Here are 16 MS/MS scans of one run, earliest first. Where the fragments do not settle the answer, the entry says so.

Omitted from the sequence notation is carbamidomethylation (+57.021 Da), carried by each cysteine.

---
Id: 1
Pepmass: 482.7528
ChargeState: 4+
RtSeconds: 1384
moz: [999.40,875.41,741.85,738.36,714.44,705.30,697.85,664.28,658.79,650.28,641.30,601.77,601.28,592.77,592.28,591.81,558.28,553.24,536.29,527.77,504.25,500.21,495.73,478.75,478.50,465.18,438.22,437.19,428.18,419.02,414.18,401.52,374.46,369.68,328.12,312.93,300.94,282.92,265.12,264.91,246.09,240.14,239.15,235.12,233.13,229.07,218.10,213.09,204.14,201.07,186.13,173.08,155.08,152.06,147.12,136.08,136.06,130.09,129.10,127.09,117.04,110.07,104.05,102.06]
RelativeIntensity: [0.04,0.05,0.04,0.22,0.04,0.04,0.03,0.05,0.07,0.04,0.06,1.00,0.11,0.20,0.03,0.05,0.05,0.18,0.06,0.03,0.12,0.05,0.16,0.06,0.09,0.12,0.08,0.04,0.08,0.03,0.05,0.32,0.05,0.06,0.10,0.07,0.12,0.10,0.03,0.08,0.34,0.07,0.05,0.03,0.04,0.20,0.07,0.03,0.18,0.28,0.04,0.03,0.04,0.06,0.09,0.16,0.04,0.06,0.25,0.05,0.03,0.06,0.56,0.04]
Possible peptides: {"KQPYET(-18.01)QNNETNRPVK": 0.15, "KQPYE(-18.01)TQNNETNRPVK": 0.05, "KQPYETQNNE(-18.01)TNRPVK": 0.05}
The doubt is over which residue is modified.
Precursor neutral mass: 1926.982 Da
Ions assigned under the best match: 130.09 is y1-NH3; 136.08 is Y immonium; 147.12 is y1; 239.15 is b2-H2O; 240.14 is b2-NH3; 527.77 is y9-NH3++; 536.29 is y9++; 591.81 is y10-NH3++; 697.85 is y12-NH3++; 714.44 is y6

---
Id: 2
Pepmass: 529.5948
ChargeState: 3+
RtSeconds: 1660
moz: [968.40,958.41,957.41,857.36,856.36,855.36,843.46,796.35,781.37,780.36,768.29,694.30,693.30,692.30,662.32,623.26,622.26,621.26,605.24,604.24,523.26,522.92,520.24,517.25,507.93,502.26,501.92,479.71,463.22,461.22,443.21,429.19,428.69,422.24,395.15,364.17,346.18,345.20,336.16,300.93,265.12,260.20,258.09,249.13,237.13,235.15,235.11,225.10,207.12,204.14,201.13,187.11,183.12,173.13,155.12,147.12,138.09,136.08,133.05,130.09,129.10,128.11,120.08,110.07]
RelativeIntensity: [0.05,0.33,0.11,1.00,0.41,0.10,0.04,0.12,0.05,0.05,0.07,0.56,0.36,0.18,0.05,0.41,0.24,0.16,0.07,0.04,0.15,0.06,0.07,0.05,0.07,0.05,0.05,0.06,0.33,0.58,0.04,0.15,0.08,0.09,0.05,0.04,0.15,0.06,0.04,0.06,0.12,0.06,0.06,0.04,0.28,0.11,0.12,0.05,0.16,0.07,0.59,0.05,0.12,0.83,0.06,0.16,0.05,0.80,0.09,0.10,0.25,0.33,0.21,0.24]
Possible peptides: no reliable match
Precursor neutral mass: 1585.763 Da

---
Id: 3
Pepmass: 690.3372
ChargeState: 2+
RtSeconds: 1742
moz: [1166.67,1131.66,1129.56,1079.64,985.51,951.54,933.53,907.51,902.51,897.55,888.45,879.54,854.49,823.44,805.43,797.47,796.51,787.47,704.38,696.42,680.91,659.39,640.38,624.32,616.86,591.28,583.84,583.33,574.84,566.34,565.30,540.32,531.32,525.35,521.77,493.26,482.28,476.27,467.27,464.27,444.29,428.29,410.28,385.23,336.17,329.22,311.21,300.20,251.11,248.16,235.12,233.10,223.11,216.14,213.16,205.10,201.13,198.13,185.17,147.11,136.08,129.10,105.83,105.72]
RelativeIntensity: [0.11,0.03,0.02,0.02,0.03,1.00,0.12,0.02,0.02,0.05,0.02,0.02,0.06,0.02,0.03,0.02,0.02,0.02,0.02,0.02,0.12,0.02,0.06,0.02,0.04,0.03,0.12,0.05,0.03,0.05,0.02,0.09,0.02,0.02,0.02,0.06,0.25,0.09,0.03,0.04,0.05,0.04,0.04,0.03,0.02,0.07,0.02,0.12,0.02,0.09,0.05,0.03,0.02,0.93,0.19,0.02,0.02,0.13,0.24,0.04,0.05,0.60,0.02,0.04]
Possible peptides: {"YSSGPNN(+0.98)SQPSIK": 0.45, "YSSGPN(+0.98)NSQPSIK": 0.35}
The doubt is over which residue is modified.
Precursor neutral mass: 1378.660 Da
Ions assigned under the best match: 129.10 is y1-H2O; 136.08 is Y immonium; 147.11 is y1; 223.11 is a2; 233.10 is b2-H2O; 251.11 is b2; 329.22 is y3-H2O; 444.29 is y4; 493.26 is y9++; 521.77 is y10++; 659.39 is y6; 888.45 is y8; 985.51 is y9; 1129.56 is y11

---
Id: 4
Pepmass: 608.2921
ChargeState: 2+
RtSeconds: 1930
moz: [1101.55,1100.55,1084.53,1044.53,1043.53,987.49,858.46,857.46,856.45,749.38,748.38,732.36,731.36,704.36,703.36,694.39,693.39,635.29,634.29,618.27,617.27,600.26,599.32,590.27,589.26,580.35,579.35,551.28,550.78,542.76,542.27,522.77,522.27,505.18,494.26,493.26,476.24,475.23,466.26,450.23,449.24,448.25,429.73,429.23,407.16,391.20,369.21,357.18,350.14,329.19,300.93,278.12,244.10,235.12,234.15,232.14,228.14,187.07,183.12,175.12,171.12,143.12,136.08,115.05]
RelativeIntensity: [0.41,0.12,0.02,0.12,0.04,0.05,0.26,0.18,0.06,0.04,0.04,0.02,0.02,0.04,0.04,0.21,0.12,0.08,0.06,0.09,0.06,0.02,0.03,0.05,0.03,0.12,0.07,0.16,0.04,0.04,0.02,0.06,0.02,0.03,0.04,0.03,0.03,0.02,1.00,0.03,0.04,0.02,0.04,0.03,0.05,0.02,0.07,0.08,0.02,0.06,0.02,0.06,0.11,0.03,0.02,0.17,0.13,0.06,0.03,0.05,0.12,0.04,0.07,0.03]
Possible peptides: no peptide assigned
Precursor neutral mass: 1214.570 Da

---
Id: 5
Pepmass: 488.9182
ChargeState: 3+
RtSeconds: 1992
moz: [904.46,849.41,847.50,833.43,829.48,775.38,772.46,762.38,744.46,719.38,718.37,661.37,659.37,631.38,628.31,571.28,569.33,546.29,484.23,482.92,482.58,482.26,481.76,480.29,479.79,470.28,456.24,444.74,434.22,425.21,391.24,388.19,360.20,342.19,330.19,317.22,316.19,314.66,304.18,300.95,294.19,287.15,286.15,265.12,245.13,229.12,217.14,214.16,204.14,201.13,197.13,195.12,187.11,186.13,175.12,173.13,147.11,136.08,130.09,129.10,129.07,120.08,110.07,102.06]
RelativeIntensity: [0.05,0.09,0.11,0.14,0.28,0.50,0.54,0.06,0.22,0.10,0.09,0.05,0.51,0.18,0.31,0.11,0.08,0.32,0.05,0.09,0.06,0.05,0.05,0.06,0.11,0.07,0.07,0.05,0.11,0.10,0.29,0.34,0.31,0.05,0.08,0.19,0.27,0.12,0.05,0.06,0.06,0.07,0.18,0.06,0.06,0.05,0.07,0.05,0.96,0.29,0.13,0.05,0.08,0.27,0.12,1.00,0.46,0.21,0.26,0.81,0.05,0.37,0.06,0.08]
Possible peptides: {"QIEMLSSENEKR with an M+1 precursor": 0.60}
Precursor neutral mass: 1463.733 Da (M+1 peak)
Ions assigned: 102.06 is E immonium; 175.12 is y1; 214.16 is a2; 425.21 is y7++; 481.76 is y8++; 482.26 is y8++ isotope; 482.58 is p-H2O+++; 482.92 is p-H2O+++ isotope; 484.23 is b4-H2O; 762.38 is y6; 849.41 is y7

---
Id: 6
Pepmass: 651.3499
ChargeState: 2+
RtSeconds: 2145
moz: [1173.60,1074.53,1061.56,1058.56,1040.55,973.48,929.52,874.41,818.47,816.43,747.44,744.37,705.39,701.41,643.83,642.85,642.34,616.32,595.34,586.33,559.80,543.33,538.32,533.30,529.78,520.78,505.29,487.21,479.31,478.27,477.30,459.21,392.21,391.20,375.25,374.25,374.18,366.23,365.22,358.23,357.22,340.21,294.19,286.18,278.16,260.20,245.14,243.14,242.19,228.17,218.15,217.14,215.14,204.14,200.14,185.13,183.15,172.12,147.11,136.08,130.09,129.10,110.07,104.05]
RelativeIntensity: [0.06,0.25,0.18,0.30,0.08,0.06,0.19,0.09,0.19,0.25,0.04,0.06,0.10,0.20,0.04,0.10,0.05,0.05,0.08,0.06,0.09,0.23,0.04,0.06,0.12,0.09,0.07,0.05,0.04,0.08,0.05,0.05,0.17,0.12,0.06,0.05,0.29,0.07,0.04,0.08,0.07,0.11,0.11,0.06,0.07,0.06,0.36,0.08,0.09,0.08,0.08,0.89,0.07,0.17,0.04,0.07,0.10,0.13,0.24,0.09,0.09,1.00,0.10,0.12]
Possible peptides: {"KVTVEEVN(-17.03)AAMK": 0.35}
Precursor neutral mass: 1300.685 Da
Ions assigned: 104.05 is M immonium; 129.10 is y1-H2O; 130.09 is y1-NH3; 147.11 is y1; 228.17 is b2; 278.16 is y2; 616.32 is y6; 642.34 is p-H2O++; 874.41 is y8; 973.48 is y9; 1074.53 is y10; 1173.60 is y11

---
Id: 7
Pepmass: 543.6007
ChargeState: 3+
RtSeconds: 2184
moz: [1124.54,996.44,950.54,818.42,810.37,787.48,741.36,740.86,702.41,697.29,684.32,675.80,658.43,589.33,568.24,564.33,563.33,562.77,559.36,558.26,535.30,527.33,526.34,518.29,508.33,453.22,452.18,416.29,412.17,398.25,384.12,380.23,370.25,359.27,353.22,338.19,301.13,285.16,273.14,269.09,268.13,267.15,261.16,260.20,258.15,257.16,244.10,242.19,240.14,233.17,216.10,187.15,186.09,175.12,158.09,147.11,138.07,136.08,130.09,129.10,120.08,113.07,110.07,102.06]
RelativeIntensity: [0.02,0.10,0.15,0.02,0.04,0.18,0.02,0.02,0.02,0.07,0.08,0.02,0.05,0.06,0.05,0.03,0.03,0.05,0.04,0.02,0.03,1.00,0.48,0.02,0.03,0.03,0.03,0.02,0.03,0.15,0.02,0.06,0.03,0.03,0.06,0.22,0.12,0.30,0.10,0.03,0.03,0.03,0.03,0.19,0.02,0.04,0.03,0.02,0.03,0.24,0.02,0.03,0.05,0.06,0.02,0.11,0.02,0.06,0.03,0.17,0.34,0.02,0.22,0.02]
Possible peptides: {"FINEKGEIEDDYR with an M+1 precursor": 0.99}
Modified residues: none
Precursor neutral mass: 1627.780 Da (M+1 peak)
Residues the ladder does not order: N3-E4, G6-E7
Ions assigned: 102.06 is E immonium; 120.08 is F immonium; 136.08 is Y immonium; 158.09 is y1-NH3; 175.12 is y1; 233.17 is a2; 261.16 is b2; 338.19 is y2; 453.22 is y3; 562.77 is y9++; 568.24 is y4; 675.80 is y11-NH3++; 684.32 is y11++; 697.29 is y5; 740.86 is y12++; 741.36 is y12++ isotope; 810.37 is y6; 818.42 is b7; 996.44 is y8; 1124.54 is y9

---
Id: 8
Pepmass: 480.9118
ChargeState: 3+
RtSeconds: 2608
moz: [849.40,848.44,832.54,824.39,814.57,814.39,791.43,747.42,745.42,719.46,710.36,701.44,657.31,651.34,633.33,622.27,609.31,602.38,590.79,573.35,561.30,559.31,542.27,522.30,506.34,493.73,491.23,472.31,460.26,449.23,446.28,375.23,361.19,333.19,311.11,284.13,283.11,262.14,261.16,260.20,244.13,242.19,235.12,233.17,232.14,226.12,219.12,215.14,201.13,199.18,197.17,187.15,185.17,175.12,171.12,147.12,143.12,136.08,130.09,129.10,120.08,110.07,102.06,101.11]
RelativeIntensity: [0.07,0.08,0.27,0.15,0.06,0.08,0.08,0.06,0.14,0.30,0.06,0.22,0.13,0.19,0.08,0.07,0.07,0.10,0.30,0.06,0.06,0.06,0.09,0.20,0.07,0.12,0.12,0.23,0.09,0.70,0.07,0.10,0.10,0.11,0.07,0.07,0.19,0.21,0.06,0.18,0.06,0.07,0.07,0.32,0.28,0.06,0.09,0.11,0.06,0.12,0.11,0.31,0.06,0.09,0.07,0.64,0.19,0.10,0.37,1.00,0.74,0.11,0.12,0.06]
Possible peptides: {"LFPPHNLMGSN(+0.98)GR": 0.75}
Precursor neutral mass: 1439.714 Da
Ions assigned: 110.07 is H immonium; 120.08 is F immonium; 175.12 is y1; 232.14 is y2; 233.17 is a2; 261.16 is b2; 491.23 is y5; 493.73 is y9++; 542.27 is y10++; 559.31 is int PPHNL; 590.79 is y11++; 622.27 is y6; 849.40 is y8

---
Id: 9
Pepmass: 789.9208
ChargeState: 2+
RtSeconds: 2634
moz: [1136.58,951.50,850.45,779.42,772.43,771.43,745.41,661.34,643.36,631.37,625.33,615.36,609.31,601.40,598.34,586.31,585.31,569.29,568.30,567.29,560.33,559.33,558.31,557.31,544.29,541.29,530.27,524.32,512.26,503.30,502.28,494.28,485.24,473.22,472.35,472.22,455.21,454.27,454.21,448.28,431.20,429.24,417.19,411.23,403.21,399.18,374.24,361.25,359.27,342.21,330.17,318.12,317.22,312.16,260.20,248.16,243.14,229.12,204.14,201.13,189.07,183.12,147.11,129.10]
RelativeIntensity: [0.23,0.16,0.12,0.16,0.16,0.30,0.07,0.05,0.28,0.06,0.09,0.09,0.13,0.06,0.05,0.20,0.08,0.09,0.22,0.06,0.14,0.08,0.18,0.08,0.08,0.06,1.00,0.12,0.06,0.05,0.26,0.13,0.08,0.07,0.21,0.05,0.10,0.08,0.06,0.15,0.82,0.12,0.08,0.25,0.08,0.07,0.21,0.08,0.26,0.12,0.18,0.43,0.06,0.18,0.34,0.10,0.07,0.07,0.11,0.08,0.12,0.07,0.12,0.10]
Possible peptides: {"LSEIGQTAGLN(+0.98)GVYR": 0.99}
Modified residues: deamidation on N11
Precursor neutral mass: 1577.827 Da
Residues the ladder does not order: L1-S2, G5-Q6, G9-L10, G12-R15
Ions assigned: 183.12 is b2-H2O; 201.13 is b2; 312.16 is b3-H2O; 330.17 is b3; 494.28 is y4; 609.31 is y5; 779.42 is y7; 850.45 is y8; 951.50 is y9; 1136.58 is y11

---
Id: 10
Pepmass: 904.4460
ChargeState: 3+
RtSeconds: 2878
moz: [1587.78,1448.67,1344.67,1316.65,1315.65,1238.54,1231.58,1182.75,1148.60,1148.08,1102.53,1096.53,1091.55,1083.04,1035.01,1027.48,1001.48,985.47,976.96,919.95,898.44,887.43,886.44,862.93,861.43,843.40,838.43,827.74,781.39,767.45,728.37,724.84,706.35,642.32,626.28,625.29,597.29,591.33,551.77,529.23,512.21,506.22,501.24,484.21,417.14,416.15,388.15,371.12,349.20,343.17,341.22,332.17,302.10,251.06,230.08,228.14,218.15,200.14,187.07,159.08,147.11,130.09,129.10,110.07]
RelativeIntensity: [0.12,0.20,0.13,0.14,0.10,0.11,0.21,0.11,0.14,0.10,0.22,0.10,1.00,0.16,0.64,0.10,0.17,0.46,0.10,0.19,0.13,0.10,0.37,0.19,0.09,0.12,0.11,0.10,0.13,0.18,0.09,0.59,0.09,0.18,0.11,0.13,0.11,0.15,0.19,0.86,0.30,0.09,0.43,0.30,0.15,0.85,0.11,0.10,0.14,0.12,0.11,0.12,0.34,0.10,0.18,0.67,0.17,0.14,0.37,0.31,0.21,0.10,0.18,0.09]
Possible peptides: {"DADNIIVMNHGSVIETGTHDELMAK with an M+1 precursor": 0.99}
Modified residues: none
Precursor neutral mass: 2710.316 Da (M+1 peak)
Residues the ladder does not order: D1-A2, G11-V13, G17-H19, E21-L22
Ions assigned: 110.07 is H immonium; 129.10 is y1-H2O; 130.09 is y1-NH3; 147.11 is y1; 159.08 is a2; 187.07 is b2; 200.14 is y2-H2O; 218.15 is y2; 228.14 is int NI; 230.08 is int DN; 302.10 is b3; 332.17 is y3-NH3; 341.22 is int NII; 343.17 is int DNI; 349.20 is y3; 388.15 is a4; 416.15 is b4; 501.24 is a5; 512.21 is b5-NH3; 529.23 is b5; 551.77 is y10++; 591.33 is y5; 625.29 is b6-NH3; 642.32 is b6; 706.35 is y6; 862.93 is y16++; 898.44 is p-NH3+++; 919.95 is y17++; 976.96 is y18-NH3++; 985.47 is y18++; 1001.48 is y9; 1035.01 is y19++; 1083.04 is y20-NH3++; 1091.55 is y20++; 1102.53 is y10; 1148.08 is y21++; 1231.58 is y11; 1344.67 is y12; 1587.78 is y15

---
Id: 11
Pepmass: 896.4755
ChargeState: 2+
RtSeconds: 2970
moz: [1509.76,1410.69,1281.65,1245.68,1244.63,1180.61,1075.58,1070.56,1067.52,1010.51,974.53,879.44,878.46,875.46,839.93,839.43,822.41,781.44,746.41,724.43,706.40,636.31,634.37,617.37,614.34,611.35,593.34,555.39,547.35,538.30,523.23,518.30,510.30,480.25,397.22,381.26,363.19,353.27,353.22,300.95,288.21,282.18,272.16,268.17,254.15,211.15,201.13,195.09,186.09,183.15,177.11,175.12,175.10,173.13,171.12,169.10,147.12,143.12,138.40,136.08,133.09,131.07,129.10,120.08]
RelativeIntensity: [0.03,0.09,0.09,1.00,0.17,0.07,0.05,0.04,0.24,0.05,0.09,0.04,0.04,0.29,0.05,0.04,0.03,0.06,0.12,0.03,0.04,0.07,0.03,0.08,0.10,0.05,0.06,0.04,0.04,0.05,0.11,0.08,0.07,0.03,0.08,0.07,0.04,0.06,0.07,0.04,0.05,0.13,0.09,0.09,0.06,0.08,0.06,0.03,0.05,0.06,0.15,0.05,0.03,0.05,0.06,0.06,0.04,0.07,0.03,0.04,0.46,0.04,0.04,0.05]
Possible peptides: {"LPAVETLGSTSVICTDK with an M+1 precursor": 0.99}
Modified residues: only the fixed ones
Precursor neutral mass: 1790.936 Da (M+1 peak)
Residues the ladder does not order: G8-T10, S11-V12, T15-D16
Ions assigned: 129.10 is y1-H2O; 147.12 is y1; 183.15 is a2; 211.15 is b2; 254.15 is int TLG-H2O; 268.17 is int PAV; 272.16 is int TLG; 282.18 is b3; 363.19 is y3; 381.26 is b4; 397.22 is int PAVE; 510.30 is b5; 523.23 is y4; 593.34 is b6-H2O; 611.35 is b6; 636.31 is y5; 724.43 is b7; 822.41 is y7; 839.43 is y16++; 839.93 is y16++ isotope; 1067.52 is y10; 1180.61 is y11; 1281.65 is y12; 1410.69 is y13; 1509.76 is y14

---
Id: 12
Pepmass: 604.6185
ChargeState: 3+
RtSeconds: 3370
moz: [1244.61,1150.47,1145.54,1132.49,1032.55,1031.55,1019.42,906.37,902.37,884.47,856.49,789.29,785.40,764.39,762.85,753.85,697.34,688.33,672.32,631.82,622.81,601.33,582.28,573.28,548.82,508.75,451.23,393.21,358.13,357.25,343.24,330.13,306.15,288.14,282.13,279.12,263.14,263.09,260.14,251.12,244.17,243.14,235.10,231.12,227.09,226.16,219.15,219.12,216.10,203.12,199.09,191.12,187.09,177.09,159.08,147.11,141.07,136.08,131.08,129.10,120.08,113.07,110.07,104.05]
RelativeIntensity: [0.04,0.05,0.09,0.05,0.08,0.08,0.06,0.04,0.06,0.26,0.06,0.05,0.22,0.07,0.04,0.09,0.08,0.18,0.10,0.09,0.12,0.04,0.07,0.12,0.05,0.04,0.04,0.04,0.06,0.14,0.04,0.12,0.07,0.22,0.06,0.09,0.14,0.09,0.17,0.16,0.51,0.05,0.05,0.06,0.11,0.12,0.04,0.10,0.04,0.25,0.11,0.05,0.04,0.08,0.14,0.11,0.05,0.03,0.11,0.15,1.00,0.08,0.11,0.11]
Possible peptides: {"GTFMMVFD(-18.01)HYEDLPK": 0.80}
Precursor neutral mass: 1810.834 Da
Ions assigned: 104.05 is M immonium; 110.07 is H immonium; 120.08 is F immonium; 129.10 is y1-H2O; 131.08 is a2; 136.08 is Y immonium; 141.07 is b2-H2O; 147.11 is y1; 159.08 is b2; 203.12 is int MV-CO; 226.16 is y2-H2O; 231.12 is int MV; 235.10 is int MM-CO; 244.17 is y2; 251.12 is int FM-CO; 263.09 is int MM; 279.12 is int FM; 288.14 is b3-H2O; 306.15 is b3; 357.25 is y3; 451.23 is y7++; 573.28 is y9++; 601.33 is y5; 622.81 is y10++; 688.33 is y11++; 753.85 is y12++; 764.39 is y6; 1145.54 is y9; 1244.61 is y10

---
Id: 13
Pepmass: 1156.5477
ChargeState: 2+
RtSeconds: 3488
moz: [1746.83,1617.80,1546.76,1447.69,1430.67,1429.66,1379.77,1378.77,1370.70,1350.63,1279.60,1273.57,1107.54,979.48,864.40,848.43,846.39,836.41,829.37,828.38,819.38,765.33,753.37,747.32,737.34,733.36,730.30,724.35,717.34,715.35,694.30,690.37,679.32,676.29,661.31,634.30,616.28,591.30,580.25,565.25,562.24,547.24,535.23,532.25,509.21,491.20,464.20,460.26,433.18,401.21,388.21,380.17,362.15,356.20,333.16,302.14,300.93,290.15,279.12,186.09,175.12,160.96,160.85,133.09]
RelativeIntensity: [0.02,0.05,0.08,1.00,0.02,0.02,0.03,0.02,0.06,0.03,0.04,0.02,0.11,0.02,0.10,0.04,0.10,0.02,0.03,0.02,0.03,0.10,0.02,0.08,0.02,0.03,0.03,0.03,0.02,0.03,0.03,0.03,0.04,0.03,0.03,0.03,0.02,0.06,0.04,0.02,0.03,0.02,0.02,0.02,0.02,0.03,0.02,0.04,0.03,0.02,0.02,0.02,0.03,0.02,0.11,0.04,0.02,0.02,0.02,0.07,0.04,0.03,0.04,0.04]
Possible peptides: {"GQFMTEAVPAGDGAMSAVMGLDR with an M+1 precursor": 0.99}
Modified residues: none
Precursor neutral mass: 2311.081 Da (M+1 peak)
Residues the ladder does not order: G1-Q2, G11-D12, G13-A14, M15-A17, G20-L21
Ions assigned: 175.12 is y1; 186.09 is b2; 279.12 is int FM; 290.15 is y2; 302.14 is int TEA; 333.16 is b3; 380.17 is int FMT; 401.21 is int TEAV; 433.18 is int MTEA; 460.26 is y4; 464.20 is b4; 509.21 is int FMTE; 547.24 is b5-H2O; 565.25 is b5; 591.30 is y5; 676.29 is b6-H2O; 690.37 is y6; 694.30 is b6; 724.35 is y15++; 737.34 is a7; 747.32 is b7-H2O; 765.33 is b7; 836.41 is a8; 846.39 is b8-H2O; 864.40 is b8; 979.48 is y9; 1107.54 is y11; 1279.60 is y13; 1350.63 is y14; 1430.67 is y15-NH3; 1447.69 is y15; 1546.76 is y16; 1617.80 is y17; 1746.83 is y18

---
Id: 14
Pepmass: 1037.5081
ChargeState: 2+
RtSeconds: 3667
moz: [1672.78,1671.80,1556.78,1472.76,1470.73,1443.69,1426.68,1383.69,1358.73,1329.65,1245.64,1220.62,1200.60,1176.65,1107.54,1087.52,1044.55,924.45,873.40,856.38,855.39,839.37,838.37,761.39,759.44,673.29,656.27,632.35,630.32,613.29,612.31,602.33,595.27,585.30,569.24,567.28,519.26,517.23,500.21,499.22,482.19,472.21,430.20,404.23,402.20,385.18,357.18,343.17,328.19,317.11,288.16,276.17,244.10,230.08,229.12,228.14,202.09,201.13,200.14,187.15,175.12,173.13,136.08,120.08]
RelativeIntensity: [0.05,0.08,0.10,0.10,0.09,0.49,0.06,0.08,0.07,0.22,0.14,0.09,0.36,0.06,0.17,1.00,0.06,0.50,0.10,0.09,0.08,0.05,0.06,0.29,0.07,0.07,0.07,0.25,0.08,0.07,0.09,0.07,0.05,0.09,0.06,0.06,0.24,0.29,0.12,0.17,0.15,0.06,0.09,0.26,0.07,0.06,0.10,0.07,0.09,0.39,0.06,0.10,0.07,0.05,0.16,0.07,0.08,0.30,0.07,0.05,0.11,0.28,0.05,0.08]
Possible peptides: {"SLSNDINEIYYELDQTR with an M+1 precursor": 0.99}
Modified residues: none
Precursor neutral mass: 2073.002 Da (M+1 peak)
Residues the ladder does not order: S1-L2
Ions assigned: 136.08 is Y immonium; 173.13 is a2; 175.12 is y1; 200.14 is int IN-CO; 201.13 is b2; 202.09 is int SN; 228.14 is int IN; 229.12 is int DI; 230.08 is int ND; 244.10 is int NE; 276.17 is y2; 288.16 is b3; 317.11 is int SND; 343.17 is int NDI; 357.18 is int INE; 385.18 is b4-NH3; 402.20 is b4; 404.23 is y3; 430.20 is int LSND; 472.21 is int DINE; 499.22 is b5-H2O; 500.21 is b5-NH3; 517.23 is b5; 519.26 is y4; 612.31 is b6-H2O; 613.29 is b6-NH3; 630.32 is b6; 632.35 is y5; 761.39 is y6; 855.39 is b8-H2O; 856.38 is b8-NH3; 873.40 is b8; 924.45 is y7; 1087.52 is y8; 1200.60 is y9; 1329.65 is y10; 1426.68 is y11-NH3; 1443.69 is y11; 1556.78 is y12; 1671.80 is y13

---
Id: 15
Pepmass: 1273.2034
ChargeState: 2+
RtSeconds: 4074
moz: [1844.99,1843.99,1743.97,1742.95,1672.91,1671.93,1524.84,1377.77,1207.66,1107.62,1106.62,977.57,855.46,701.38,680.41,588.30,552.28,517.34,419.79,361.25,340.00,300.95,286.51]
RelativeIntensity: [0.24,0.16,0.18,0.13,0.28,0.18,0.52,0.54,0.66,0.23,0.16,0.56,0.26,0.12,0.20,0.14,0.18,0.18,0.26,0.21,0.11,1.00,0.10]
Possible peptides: {"ALAGSSTLTAFFGITEPTVYGVTLK with an M+1 precursor": 0.99}
Modified residues: none
Precursor neutral mass: 2544.392 Da (M+1 peak)
Residues the ladder does not order: A1-T7, G13-I14, P17-V19, G21-V22, T23-K25
Ions assigned: 361.25 is y3; 517.34 is y5; 588.30 is b7; 680.41 is y6; 701.38 is b8; 855.46 is b10-H2O; 977.57 is y9; 1106.62 is y10; 1107.62 is y10 isotope; 1207.66 is y11; 1377.77 is y13; 1524.84 is y14; 1671.93 is y15; 1742.95 is y16; 1743.97 is y16 isotope; 1843.99 is y17; 1844.99 is y17 isotope

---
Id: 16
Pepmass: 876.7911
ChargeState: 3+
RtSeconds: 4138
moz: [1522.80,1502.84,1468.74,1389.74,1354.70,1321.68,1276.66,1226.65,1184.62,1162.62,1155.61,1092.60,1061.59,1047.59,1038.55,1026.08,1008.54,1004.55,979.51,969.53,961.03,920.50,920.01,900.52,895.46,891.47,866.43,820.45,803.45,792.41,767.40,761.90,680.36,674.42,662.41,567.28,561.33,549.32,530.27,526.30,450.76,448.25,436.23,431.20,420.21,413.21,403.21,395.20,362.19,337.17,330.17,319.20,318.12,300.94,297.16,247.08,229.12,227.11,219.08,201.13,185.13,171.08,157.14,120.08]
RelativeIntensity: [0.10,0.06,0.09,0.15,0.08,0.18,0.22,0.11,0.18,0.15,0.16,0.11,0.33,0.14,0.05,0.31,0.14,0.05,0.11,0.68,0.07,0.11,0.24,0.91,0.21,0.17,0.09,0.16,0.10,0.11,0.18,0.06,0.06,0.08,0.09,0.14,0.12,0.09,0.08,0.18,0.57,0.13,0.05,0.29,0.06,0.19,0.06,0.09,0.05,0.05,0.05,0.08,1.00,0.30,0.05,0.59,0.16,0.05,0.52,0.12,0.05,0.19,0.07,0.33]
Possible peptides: {"DITTITSASTNPAGAAFIQSLFMNR with an M+1 precursor": 0.98}
Modified residues: none
Precursor neutral mass: 2627.351 Da (M+1 peak)
Residues the ladder does not order: D1-I2, T4-N11, P12-A13, G14-A15, M23-R25
Ions assigned: 120.08 is F immonium; 201.13 is a2; 229.12 is b2; 330.17 is b3; 413.21 is b4-H2O; 420.21 is y3; 526.30 is b5-H2O; 567.28 is y4; 680.36 is y5; 761.90 is y14++; 767.40 is y6; 895.46 is y7; 1008.54 is y8; 1155.61 is y9; 1226.65 is y10; 1354.70 is y12; 1522.80 is y14

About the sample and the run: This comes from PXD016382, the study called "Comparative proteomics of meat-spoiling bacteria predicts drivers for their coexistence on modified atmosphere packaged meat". Experimental condition: material: bacterial cells; medium: meat simulation medium; time: exponential growth phase. The digesting enzyme was trypsin. Mass spectrometer: Q Exactive HF-X. Fragmentation method: HCD.